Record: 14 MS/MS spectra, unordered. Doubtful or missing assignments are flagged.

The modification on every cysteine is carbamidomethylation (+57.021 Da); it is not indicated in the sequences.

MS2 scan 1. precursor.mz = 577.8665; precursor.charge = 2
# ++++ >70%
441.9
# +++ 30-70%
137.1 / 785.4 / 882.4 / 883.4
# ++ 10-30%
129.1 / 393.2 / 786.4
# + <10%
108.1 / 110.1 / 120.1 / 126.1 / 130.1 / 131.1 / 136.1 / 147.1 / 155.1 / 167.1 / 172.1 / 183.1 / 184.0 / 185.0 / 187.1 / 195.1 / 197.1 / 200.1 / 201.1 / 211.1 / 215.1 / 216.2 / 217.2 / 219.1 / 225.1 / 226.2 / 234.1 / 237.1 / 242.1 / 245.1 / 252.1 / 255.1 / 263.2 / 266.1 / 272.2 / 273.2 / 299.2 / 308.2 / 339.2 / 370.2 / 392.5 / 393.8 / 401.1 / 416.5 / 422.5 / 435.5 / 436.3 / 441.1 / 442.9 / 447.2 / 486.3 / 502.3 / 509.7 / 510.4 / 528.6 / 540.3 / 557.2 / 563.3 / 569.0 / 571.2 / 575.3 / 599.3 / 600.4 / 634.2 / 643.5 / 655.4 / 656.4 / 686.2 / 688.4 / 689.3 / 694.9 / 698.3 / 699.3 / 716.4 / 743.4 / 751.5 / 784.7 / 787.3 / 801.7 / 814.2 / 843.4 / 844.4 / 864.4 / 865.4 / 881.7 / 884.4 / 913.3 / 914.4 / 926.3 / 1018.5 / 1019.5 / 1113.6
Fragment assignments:
136.1 → Y immonium
167.1 → y1-H2O
185.0 → y1
255.1 → b2-H2O
273.2 → b2
393.2 → y6++
441.9 → y7++
447.2 → y3
575.3 → y4
688.4 → y5
689.3 → y5 M+1
785.4 → y6
786.4 → y6 M+1
864.4 → y7-H2O
882.4 → y7
883.4 → y7 M+1
Top candidate: K(+8)K(+8)PPIQYVR(+10) 0.99

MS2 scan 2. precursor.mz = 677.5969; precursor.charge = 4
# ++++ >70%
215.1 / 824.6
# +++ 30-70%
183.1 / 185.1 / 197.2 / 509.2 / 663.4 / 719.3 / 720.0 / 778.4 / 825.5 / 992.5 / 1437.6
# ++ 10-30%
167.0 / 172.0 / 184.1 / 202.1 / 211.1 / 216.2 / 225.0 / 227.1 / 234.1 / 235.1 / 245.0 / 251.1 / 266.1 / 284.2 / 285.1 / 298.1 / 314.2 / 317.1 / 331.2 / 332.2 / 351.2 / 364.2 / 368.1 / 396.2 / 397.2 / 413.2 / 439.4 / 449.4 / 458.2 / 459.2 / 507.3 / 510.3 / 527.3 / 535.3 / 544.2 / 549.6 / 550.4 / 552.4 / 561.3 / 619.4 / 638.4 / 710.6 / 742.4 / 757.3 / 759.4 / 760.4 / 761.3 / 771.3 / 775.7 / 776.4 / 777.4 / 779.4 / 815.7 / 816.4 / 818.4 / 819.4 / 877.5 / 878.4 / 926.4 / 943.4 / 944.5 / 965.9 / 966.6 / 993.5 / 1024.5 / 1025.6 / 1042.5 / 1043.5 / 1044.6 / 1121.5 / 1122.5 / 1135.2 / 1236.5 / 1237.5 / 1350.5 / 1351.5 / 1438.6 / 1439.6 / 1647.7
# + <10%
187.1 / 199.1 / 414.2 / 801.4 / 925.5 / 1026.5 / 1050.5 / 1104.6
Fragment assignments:
185.1 → y1
215.1 → a2
314.2 → y2
332.2 → y5++
396.2 → y3-NH3 or b4-H2O
413.2 → y3
439.4 → y7++
509.2 → b5-H2O
527.3 → b5
561.3 → y9++
663.4 → y5
719.3 → y12++
759.4 → b7-H2O
778.4 → y6
779.4 → y6 M+1
824.6 → y14++
877.5 → y7
878.4 → y7 M+1
965.9 → y17++ or b18++
992.5 → y8
993.5 → y8 M+1
1042.5 → b10-H2O
1104.6 → y9-NH3
1121.5 → y9
1122.5 → y9 M+1
1236.5 → y10
1237.5 → y10 M+1
1350.5 → y11
1351.5 → y11 M+1
1437.6 → y12
1438.6 → y12 M+1
Top candidate: EIGNLLHPSVPISNDEDVDNK(+8)VER(+10) 0.99

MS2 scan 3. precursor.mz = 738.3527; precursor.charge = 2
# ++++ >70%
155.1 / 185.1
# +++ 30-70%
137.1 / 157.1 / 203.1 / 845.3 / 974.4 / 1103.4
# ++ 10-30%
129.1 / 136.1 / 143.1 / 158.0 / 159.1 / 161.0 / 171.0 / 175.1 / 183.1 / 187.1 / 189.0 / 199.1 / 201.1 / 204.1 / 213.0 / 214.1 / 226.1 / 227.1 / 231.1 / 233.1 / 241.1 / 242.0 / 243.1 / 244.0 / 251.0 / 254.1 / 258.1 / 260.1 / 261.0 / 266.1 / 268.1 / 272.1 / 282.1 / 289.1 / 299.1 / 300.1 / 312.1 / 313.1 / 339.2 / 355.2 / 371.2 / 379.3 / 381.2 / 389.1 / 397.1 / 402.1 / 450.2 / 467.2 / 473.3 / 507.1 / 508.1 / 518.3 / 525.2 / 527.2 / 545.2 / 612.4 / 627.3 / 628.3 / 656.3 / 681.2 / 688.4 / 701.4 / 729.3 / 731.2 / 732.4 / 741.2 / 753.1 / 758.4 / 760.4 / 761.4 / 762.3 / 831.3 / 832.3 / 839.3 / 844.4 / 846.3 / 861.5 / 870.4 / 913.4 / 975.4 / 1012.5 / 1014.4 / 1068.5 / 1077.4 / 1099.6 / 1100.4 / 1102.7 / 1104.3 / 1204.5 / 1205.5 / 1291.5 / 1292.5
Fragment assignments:
137.1 → y1-H2O
155.1 → y1
157.1 → a2
185.1 → b2
226.1 → y2
244.0 → a3
254.1 → b3-H2O
272.1 → b3
339.2 → y3
355.2 → b4-H2O
450.2 → y4-NH3
467.2 → y4
627.3 → y5
729.3 → p-H2O++
758.4 → y6
831.3 → b8-H2O
845.3 → y7
846.3 → y7 M+1
974.4 → y8
975.4 → y8 M+1
1103.4 → y9
1104.3 → y9 M+1
1204.5 → y10
1205.5 → y10 M+1
1291.5 → y11
1292.5 → y11 M+1
Top candidate: LASTEESMCQLAK(+8) 0.99

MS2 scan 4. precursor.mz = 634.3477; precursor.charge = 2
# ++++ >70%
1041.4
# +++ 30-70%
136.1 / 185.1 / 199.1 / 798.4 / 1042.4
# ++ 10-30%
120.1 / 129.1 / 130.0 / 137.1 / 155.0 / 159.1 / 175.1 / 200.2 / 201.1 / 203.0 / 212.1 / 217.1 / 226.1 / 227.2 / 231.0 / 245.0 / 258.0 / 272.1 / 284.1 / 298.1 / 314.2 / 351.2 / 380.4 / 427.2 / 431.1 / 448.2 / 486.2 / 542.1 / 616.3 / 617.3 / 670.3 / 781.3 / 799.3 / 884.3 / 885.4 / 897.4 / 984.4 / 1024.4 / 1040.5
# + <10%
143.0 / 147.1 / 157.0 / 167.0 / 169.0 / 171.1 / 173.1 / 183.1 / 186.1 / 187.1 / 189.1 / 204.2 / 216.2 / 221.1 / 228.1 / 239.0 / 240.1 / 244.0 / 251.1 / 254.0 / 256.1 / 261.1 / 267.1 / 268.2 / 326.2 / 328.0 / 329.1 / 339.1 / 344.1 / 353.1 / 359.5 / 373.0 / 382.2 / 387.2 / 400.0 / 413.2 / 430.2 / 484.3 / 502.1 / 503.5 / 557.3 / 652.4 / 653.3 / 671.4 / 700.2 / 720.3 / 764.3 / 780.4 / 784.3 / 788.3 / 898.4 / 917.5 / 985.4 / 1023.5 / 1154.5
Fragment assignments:
167.0 → y1-H2O
185.1 → y1
199.1 → a2
227.2 → b2
256.1 → a3
267.1 → b3-NH3
284.1 → b3
314.2 → y2
353.1 → b4-H2O
427.2 → y3
542.1 → y4
652.4 → y5-H2O
653.3 → y5-NH3
670.3 → y5
671.4 → y5 M+1
780.4 → y6-H2O
781.3 → y6-NH3
798.4 → y6
799.3 → y6 M+1
897.4 → y7
898.4 → y7 M+1
984.4 → y8
985.4 → y8 M+1
1023.5 → y9-H2O
1041.4 → y9
1042.4 → y9 M+1
1154.5 → y10
Top candidate: LLGSVQQDLER(+10) 0.99

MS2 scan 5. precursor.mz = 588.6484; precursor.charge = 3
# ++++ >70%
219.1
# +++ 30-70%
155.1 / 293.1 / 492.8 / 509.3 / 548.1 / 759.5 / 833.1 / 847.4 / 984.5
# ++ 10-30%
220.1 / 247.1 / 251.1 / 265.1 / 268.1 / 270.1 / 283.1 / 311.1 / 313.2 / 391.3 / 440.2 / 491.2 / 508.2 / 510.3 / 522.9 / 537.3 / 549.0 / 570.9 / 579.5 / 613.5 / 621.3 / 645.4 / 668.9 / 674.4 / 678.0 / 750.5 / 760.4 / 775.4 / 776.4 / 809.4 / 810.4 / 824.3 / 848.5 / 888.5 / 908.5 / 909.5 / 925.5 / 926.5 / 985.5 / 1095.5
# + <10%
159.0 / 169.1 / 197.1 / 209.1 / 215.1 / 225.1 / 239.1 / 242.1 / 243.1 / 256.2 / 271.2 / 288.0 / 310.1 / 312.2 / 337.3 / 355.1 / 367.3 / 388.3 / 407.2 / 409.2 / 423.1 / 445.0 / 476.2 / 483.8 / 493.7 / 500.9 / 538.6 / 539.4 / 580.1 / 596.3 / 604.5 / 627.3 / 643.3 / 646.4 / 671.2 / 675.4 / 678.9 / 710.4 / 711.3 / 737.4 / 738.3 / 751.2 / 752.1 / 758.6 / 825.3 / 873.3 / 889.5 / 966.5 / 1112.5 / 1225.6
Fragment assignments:
155.1 → y1
219.1 → a2
239.1 → y2-NH3
247.1 → b2
256.2 → y2
313.2 → y3
491.2 → y5-H2O
492.8 → y9++
509.3 → y5
510.3 → y5 M+1
604.5 → y11-H2O++
613.5 → y11++
627.3 → y6-H2O
645.4 → y6
646.4 → y6 M+1
678.0 → y12++
759.5 → y13++
833.1 → y14++
847.4 → y8
848.5 → y8 M+1
966.5 → y9-H2O
984.5 → y9
985.5 → y9 M+1
1095.5 → y10-NH3
1112.5 → y10
1225.6 → y11
Top candidate: VFYELQHSDK(+8)PVGTK(+8) 0.99

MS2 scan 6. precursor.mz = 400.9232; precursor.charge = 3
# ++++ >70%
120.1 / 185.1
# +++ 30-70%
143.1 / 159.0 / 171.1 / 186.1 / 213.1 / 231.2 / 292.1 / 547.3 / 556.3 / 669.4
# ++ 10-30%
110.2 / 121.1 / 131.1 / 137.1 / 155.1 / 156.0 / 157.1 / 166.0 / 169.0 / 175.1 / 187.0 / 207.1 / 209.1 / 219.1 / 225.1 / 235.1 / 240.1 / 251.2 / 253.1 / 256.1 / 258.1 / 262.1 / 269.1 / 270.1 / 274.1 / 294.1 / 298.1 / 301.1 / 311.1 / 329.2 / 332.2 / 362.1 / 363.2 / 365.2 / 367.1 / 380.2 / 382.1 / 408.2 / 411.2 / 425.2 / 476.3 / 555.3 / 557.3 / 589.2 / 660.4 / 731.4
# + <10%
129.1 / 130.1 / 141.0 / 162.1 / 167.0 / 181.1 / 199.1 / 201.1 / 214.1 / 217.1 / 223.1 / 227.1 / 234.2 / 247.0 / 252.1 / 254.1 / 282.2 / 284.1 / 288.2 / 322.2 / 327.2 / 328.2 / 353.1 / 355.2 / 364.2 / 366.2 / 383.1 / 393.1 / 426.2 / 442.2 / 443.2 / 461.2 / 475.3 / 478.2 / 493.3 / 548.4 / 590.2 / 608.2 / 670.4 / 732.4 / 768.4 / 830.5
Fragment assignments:
137.1 → y1-H2O
155.1 → y1
185.1 → a2
213.1 → b2
274.1 → y2-H2O or y5++
282.2 → b3-H2O
292.1 → y2
353.1 → b4-H2O
363.2 → y3
364.2 → y3 M+1
476.3 → y4
547.3 → y5
548.4 → y5 M+1
660.4 → y6
731.4 → y7
732.4 → y7 M+1
830.5 → y8
Top candidate: LVSAVAIALAHK(+8) 0.99

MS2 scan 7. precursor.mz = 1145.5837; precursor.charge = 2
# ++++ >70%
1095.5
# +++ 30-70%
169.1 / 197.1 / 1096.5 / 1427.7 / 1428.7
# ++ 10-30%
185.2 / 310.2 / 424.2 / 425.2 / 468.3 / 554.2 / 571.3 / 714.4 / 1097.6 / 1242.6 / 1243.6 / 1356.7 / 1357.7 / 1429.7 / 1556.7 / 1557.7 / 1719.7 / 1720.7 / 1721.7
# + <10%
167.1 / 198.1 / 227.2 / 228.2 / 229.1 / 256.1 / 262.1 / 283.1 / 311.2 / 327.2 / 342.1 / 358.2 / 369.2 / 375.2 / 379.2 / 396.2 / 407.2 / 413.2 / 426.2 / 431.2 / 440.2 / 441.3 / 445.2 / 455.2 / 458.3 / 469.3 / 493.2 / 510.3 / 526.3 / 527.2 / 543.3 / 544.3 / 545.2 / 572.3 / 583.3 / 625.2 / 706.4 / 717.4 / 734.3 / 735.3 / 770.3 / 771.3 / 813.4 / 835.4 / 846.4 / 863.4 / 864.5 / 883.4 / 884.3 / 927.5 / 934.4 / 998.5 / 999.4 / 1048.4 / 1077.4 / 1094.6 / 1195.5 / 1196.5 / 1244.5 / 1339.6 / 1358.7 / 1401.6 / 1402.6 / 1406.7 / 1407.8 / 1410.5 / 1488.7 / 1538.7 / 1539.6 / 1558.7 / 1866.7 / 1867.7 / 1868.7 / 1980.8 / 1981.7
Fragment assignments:
167.1 → y1-H2O
169.1 → a2
185.2 → y1
197.1 → b2
256.1 → y2
310.2 → b3
369.2 → y3
396.2 → a4
407.2 → b4-NH3
424.2 → b4
468.3 → y4
469.3 → y4 M+1
543.3 → a5
554.2 → b5-NH3
571.3 → b5
572.3 → b5 M+1
583.3 → y5
706.4 → a6
714.4 → y6
717.4 → b6-NH3
734.3 → b6
813.4 → y7
835.4 → a7
846.4 → b7-NH3
863.4 → b7
927.5 → y8
934.4 → b8
998.5 → y9
1048.4 → b9
1077.4 → y10-H2O
1095.5 → y10
1096.5 → y10 M+1
1195.5 → b10
1196.5 → b10 M+1
1242.6 → y11
1243.6 → y11 M+1
1339.6 → y12-NH3
1356.7 → y12
1357.7 → y12 M+1
1427.7 → y13
1428.7 → y13 M+1
1538.7 → y14-H2O
1539.6 → y14-NH3
1556.7 → y14
1557.7 → y14 M+1
1719.7 → y15
Top candidate: PVLNFYEANFPANVMDVIAR(+10) 0.99

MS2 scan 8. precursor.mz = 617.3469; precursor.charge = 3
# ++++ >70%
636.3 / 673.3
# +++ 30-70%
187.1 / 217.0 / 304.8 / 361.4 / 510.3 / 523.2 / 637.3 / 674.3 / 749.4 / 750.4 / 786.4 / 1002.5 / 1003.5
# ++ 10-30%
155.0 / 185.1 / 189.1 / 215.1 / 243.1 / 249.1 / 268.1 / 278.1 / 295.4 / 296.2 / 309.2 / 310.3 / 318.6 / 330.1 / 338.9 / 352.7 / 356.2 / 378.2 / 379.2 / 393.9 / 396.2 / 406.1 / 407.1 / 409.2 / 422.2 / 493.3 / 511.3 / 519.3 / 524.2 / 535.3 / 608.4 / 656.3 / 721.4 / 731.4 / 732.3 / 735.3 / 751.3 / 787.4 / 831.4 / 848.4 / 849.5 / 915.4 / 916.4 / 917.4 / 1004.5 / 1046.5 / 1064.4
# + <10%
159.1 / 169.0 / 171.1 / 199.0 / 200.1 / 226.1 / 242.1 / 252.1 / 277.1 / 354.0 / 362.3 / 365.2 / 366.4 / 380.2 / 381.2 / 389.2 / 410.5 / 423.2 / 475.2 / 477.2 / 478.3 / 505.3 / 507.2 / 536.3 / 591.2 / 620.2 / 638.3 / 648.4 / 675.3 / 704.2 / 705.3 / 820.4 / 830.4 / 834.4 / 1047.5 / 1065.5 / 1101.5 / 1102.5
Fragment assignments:
155.0 → y1
187.1 → a2
215.1 → b2
268.1 → y2
318.6 → b6++
378.2 → y3-H2O
379.2 → y3-NH3
393.9 → y6++
396.2 → y3
409.2 → b4
505.3 → b5-H2O
510.3 → y4
511.3 → y4 M+1
523.2 → b5
524.2 → b5 M+1
636.3 → b6
637.3 → b6 M+1
656.3 → y5-NH3
673.3 → y5
674.3 → y5 M+1
721.4 → y12++ or a7
731.4 → b7-H2O
749.4 → b7
750.4 → b7 M+1
786.4 → y6
787.4 → y6 M+1
830.4 → b8-H2O
848.4 → b8 or b15++
915.4 → y7
916.4 → y7 M+1
917.4 → b9-H2O
1002.5 → y8
1003.5 → y8 M+1
1064.4 → b10
1065.5 → b10 M+1
1101.5 → y9
1102.5 → y9 M+1
Top candidate: TLGHNLLVSELYNQLK(+8) 0.99

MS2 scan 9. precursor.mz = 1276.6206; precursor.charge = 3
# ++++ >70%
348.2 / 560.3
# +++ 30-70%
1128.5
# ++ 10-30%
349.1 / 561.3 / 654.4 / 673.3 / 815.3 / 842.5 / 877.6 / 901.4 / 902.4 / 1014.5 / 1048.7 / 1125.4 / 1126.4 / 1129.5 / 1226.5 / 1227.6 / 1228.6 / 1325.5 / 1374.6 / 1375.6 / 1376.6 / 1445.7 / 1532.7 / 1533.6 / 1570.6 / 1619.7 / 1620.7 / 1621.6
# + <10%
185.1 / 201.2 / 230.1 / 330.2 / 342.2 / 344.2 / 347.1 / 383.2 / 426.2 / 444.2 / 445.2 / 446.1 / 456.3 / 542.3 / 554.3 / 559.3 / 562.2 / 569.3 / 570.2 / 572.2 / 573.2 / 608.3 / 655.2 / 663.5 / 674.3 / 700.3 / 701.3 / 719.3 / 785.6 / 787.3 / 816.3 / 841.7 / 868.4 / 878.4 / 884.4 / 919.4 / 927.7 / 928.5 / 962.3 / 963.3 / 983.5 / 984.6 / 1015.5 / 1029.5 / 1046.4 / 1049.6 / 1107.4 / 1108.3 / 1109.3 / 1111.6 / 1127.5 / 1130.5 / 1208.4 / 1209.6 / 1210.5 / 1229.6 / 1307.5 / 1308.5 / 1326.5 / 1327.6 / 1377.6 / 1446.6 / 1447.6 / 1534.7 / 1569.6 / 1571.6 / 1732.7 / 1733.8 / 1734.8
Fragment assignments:
185.1 → y1
330.2 → y2-H2O
348.2 → y2
426.2 → b5-H2O
444.2 → b5
445.2 → y3-H2O
542.3 → y4-H2O
560.3 → y4
561.3 → y4 M+1
572.2 → b6
673.3 → y5
674.3 → y5 M+1
700.3 → b7
787.3 → y6
815.3 → b8
877.6 → b16++
884.4 → y7-NH3
901.4 → y7
902.4 → y7 M+1
962.3 → b9
963.3 → b9 M+1
1014.5 → y8
1015.5 → y8 M+1
1048.7 → b19++
1107.4 → b10-H2O
1111.6 → y9-NH3
1125.4 → b10
1126.4 → b10 M+1
1128.5 → y9
1129.5 → y9 M+1
1208.4 → b11-H2O
1226.5 → b11
1227.6 → y10
1228.6 → y10 M+1
1307.5 → b12-H2O
1308.5 → b12-NH3
1325.5 → b12
1326.5 → b12 M+1
1374.6 → y11
1375.6 → y11 M+1
1445.7 → y12
1446.6 → y12 M+1
1532.7 → y13
1533.6 → y13 M+1
1569.6 → b14
1619.7 → y14
1620.7 → y14 M+1
1732.7 → y15
1733.8 → y15 M+1
Top candidate: AGPSMQQDFYTVEDLATQLLSSAFVNLNNIPDYR(+10) 0.99

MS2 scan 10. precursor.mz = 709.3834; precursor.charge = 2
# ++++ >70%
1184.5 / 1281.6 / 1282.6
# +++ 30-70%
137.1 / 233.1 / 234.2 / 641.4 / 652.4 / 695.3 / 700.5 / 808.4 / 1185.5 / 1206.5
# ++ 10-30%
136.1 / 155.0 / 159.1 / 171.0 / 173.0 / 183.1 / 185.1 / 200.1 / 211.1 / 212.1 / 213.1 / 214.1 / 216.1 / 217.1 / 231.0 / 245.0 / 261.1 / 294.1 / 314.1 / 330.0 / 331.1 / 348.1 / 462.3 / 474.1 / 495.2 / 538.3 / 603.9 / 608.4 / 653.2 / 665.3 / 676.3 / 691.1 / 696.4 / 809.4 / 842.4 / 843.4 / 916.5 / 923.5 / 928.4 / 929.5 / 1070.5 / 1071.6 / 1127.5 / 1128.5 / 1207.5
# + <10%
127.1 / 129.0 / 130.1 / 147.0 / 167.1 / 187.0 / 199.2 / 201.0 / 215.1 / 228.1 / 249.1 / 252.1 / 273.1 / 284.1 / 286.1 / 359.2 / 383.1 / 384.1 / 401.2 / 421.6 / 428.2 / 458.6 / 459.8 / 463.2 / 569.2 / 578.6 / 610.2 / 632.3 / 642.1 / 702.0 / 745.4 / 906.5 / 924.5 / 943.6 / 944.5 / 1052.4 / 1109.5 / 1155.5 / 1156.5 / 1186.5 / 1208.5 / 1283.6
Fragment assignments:
136.1 → Y immonium
167.1 → y1-H2O
185.1 → y1
216.1 → b2-H2O
217.1 → b2-NH3
234.2 → b2
273.1 → b3-H2O
331.1 → b4-NH3 or y2-NH3
348.1 → y2 or b4
462.3 → y7++ or b9++
495.2 → y3 or b5
610.2 → b6
641.4 → y11++
695.3 → y5
696.4 → y5 M+1
700.5 → p-H2O++
808.4 → y6
809.4 → y6 M+1
923.5 → y7 or b9
1070.5 → y8 or b10
1109.5 → y9-H2O
1127.5 → y9
1128.5 → y9 M+1
1184.5 → y10
1185.5 → y10 M+1
1281.6 → y11
1282.6 → y11 M+1
Top candidate: K(+8)PGGFDISLFYR(+10) 0.99

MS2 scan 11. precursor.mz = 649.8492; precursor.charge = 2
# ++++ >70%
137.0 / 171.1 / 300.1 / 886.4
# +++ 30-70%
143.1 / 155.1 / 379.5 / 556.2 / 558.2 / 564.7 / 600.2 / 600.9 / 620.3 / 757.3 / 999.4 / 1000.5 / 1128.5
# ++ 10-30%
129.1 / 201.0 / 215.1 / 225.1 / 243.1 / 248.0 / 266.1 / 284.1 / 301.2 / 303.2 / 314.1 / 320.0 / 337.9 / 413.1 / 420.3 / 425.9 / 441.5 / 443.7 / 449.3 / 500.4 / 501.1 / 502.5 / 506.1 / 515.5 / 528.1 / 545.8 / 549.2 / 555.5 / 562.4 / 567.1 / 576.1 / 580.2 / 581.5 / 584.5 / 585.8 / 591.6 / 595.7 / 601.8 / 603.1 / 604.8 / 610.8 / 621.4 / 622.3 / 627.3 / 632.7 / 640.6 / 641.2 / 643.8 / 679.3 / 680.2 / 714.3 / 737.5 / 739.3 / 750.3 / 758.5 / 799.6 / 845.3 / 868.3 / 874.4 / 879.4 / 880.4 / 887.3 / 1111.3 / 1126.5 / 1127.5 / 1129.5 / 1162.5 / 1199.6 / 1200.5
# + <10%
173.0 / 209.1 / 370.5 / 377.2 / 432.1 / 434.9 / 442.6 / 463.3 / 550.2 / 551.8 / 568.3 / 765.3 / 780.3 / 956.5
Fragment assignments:
137.0 → y1-H2O
143.1 → a2
155.1 → y1
171.1 → b2
266.1 → y2-H2O
284.1 → y2
300.1 → b3
379.5 → y6++
413.1 → b4
420.3 → y3
443.7 → y7++
500.4 → y8++
549.2 → y4
564.7 → y9++
600.2 → y10++
620.3 → y5
621.4 → y5 M+1
679.3 → b6
739.3 → y6-H2O
750.3 → b7
757.3 → y6
758.5 → y6 M+1
879.4 → b8
886.4 → y7
887.3 → y7 M+1
999.4 → y8
1000.5 → y8 M+1
1126.5 → b10-H2O
1127.5 → b10-H2O M+1
1128.5 → y9
1129.5 → y9 M+1
1199.6 → y10
1200.5 → y10 M+1
Top candidate: VAEIEHAEK(+8)EK(+8) 0.99

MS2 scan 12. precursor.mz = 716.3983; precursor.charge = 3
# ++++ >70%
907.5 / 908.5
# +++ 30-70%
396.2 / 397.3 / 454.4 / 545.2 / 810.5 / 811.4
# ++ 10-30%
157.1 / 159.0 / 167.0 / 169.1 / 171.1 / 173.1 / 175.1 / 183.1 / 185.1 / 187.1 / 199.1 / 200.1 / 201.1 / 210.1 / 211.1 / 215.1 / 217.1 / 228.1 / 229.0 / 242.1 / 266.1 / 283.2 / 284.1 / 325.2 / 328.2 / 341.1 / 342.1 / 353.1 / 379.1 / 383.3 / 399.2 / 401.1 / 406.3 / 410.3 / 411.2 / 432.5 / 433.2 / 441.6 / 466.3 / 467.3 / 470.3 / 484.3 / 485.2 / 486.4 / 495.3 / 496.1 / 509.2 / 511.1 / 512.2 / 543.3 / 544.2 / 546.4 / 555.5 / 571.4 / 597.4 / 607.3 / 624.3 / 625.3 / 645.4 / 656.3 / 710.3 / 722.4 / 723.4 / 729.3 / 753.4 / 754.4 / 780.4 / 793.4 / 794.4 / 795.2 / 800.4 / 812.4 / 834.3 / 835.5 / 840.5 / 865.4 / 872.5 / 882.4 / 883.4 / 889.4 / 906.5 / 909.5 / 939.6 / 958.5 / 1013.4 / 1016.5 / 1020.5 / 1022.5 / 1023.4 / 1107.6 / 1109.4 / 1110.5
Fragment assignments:
169.1 → b2
266.1 → y2-NH3
283.2 → y2
396.2 → y3 or b4
454.4 → y8++
470.3 → b10++
495.3 → b5
496.1 → b5 M+1
509.2 → y4
545.2 → y10-H2O++
624.3 → y5
710.3 → b7
723.4 → y6
793.4 → b8-H2O or y7-NH3
794.4 → b8-NH3
795.2 → b8-NH3 M+1
810.5 → y7
811.4 → b8
812.4 → b8 M+1
865.4 → b9-NH3
882.4 → b9
907.5 → y8
908.5 → y8 M+1
1107.6 → y10
Top candidate: APLNVTNTAGTSLPSVDLLQK(+8) 0.99

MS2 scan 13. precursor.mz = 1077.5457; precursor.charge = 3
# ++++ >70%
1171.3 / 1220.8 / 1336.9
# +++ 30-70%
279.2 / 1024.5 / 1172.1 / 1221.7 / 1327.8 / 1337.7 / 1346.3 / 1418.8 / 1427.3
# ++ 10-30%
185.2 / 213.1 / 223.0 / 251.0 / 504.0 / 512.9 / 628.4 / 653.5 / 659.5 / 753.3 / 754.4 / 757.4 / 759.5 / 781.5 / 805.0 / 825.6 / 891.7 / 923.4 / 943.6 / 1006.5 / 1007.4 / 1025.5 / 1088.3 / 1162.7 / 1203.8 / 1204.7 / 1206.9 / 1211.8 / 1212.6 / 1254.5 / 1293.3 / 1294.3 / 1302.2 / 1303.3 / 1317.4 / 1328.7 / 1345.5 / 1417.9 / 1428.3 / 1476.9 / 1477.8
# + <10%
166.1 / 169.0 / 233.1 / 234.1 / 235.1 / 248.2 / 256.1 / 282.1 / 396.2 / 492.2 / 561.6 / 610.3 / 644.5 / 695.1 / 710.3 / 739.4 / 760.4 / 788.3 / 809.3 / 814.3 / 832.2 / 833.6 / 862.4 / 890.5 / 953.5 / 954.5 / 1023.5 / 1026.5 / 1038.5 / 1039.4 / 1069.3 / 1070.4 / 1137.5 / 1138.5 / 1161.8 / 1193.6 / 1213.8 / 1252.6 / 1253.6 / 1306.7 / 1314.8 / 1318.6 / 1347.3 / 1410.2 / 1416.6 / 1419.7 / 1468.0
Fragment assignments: nothing assigned
Top candidate: unknown

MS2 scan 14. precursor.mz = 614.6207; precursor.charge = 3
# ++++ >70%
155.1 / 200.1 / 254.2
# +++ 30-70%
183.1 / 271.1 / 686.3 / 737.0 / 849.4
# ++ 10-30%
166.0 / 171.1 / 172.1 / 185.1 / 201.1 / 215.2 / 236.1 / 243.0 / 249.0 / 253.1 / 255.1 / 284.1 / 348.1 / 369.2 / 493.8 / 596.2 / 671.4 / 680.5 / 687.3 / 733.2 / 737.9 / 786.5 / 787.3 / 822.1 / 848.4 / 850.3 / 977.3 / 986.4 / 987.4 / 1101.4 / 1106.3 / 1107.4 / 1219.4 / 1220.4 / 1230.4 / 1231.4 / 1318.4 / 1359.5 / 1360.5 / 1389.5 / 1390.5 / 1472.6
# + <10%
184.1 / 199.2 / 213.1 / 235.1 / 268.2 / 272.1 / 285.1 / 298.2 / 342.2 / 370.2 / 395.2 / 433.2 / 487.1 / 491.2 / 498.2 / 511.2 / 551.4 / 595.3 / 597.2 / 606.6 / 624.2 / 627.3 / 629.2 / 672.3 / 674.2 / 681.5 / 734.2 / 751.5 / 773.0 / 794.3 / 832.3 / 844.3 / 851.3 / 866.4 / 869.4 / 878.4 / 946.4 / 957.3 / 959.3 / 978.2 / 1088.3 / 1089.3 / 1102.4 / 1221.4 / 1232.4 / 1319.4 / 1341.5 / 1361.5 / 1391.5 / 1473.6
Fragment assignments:
155.1 → y1
183.1 → b2-NH3
185.1 → y3++
200.1 → b2
236.1 → y2-H2O
243.0 → a3
253.1 → b3-H2O
254.2 → y2
271.1 → b3
342.2 → a4
369.2 → y3
493.8 → y8++
498.2 → y4
551.4 → y9++
595.3 → b6-NH3
629.2 → y5
671.4 → y11-H2O++
680.5 → y11++
686.3 → y6
687.3 → y6 M+1
737.0 → y12++
786.5 → y13++
822.1 → y14++
832.3 → y7-NH3
844.3 → b15++
849.4 → y7
850.3 → y7 M+1
986.4 → y8
987.4 → y8 M+1
1101.4 → y9
1102.4 → y9 M+1
1230.4 → y10
1231.4 → y10 M+1
1341.5 → y11-H2O
1359.5 → y11
1360.5 → y11 M+1
1472.6 → y12
Top candidate: AQAVLEEDHYGMEDVK(+8) 0.99

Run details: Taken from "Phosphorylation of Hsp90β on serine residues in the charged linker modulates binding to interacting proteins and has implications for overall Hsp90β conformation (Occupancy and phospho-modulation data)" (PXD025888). The sample material stems from Homo sapiens. The mass spectrometer was Orbitrap Fusion. Fragment tolerance: 0.5 m/z.